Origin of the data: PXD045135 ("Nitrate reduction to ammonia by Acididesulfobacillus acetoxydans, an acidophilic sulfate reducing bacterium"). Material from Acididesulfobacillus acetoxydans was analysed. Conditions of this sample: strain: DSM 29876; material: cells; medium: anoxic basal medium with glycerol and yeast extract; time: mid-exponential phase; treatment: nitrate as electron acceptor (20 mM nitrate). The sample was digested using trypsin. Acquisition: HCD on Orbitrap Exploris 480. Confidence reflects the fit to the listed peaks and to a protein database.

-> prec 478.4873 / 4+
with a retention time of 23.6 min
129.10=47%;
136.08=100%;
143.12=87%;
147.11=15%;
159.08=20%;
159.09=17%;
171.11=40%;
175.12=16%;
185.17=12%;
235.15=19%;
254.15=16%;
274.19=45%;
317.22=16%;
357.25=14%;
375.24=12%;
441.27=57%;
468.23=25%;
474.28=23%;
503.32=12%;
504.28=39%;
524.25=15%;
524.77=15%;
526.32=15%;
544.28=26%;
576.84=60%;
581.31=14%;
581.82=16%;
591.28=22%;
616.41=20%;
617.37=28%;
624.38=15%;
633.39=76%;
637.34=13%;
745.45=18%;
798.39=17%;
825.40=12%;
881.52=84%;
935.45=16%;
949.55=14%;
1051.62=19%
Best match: VYDADWIIHAHNSDVR
Chance of being right: 90%
Modifications: none
Calculated monoisotopic mass: 1909.9071 Da
Error: +6.8 ppm
Observed mass: 1909.920 Da
Explained peaks: imm. Y = 136.08 | imm. W = 159.09 | y1 = 175.12 | a2 = 235.15 | y2 = 274.19 | y8++ = 468.23 | y9++ = 524.77 | y10++ = 581.31 | y7 = 798.39 | y8 = 935.45